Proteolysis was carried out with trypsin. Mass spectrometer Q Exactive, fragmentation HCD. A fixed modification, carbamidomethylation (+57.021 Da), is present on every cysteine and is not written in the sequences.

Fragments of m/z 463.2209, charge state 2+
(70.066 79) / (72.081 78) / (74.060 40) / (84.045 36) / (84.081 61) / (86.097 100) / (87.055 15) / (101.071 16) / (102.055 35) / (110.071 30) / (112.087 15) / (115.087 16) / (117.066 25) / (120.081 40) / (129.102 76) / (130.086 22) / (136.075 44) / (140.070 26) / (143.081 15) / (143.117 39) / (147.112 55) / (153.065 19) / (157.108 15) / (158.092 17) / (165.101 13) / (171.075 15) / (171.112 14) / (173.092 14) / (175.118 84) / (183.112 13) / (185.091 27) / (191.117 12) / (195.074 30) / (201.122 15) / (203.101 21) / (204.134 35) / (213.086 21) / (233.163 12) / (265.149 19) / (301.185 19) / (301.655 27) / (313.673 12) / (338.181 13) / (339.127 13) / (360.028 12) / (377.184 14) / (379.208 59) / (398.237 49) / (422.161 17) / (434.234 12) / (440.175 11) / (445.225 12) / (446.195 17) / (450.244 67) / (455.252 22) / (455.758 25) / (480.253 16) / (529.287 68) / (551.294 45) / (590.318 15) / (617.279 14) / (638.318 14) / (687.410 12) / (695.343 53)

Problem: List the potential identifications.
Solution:
1. ETGSTAGFR, confident, 99%

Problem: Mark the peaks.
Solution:
y1 175.118
y3 379.208
y4 450.244
y5 551.294
y6 638.318
y7 695.343
y1-H2O 157.108
y1-NH3 158.092
b2-H2O 213.086
a1 102.055
a2 203.101
imm. T 74.060
imm. E-H2O 84.045
imm. R-NH3 112.087
imm. F 120.081

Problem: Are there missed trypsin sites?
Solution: It has none.

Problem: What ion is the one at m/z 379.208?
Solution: m/z 379.208 is y3: the last 3 residues (GFR), charge 1+.

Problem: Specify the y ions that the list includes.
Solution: y1, y3, y4, y5, y6 and y7.